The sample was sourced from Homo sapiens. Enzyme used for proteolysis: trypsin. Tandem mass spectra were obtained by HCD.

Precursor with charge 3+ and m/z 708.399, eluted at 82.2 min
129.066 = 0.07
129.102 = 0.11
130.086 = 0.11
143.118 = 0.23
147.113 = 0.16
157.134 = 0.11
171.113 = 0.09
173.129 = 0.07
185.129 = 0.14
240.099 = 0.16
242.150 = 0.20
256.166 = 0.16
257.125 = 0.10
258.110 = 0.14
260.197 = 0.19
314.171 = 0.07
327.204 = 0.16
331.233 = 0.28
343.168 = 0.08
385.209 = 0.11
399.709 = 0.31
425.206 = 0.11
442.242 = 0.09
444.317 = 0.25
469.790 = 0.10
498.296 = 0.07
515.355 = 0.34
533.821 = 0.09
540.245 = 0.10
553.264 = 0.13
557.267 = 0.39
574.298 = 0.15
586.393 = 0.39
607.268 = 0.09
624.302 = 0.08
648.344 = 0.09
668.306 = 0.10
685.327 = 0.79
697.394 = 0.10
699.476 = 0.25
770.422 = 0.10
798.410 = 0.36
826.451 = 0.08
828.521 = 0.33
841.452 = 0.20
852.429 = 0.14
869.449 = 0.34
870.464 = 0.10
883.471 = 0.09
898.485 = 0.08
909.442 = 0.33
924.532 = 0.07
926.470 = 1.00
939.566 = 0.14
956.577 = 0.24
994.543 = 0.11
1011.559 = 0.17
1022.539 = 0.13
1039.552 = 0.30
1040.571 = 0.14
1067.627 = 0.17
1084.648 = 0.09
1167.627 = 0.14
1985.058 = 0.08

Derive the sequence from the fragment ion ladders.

The precursor ion at m/z 708.399 carries charge 3+, so its neutral mass is 2122.175 Da.

We read the y series from the C-terminus, starting from water plus a proton (19.018):
y1 147.113: +128.095 = K
y2 260.197: +113.084 = L/I
y3 331.233: +71.036 = A
y4 444.317: +113.084 = L/I
y5 515.355: +71.038 = A
y6 586.393: +71.038 = A
y7 699.476: +113.083 = L/I
y8 828.521: +129.045 = E
y9 956.577: +128.056 = Q
y10 1084.648: +128.071 = Q
Between the last y ion and the whole peptide (MH+): 1038.53 = a stretch of undetermined residues

In the b series, reading runs from the N-terminus and begins at a proton (1.007):
b ion 442.242: +441.235 = a stretch of undetermined residues
b ion 557.267: +115.025 = D
b ion 685.327: +128.060 = Q
b ion 798.410: +113.083 = L/I
b ion 869.449: +71.039 = A
b ion 926.470: +57.021 = G
b ion 1039.552: +113.082 = L/I

Putting the steps together: [441.235]DQLAGLQQELAALALK. This is not a full sequence. L is written for L/I.

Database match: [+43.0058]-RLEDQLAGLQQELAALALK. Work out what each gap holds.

441.235: [+43.0058]-RLE, 441.234 by calculation
Total: 2122.175 Da calculated, 2122.175 Da from the precursor.

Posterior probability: 99%
Marked peaks: b8 926.470 | b5 685.327 | b4 557.267 | y6 586.393 | b6 798.410 | y5 515.355 | b7 869.449 | b8-NH3 909.442 | y8 828.521 | b6^2 399.709 | b9 1039.552 | y3 331.233 | y7 699.476 | y4 444.317 | y9 956.577 | int(GL-CO) 143.118 | int(QL) 242.150 | a7 841.452 | y2 260.197 | a9 1011.559 | int(LAA) 256.166 | int(AALA) 327.204 | int(QE-H2O) 240.099 | y1 147.113 | b7-NH3 852.429 | int(LA) 185.129 | int(QE) 258.110 | y1-NH3 130.086 | int(LA-CO) 157.134 | int(ELAA) 385.209 | y1-H2O 129.102 | y9-H2O^2 469.790 | a6 770.422 | b5-NH3 668.306 | b4-NH3 540.245 | int(QQ) 257.125 | y10-H2O^2 533.821 | b11^2 648.344 | y10 1084.648 | int(GL) 171.113 | b3 442.242 | b5^2 343.168 | int(AG) 129.066 | int(ELA) 314.171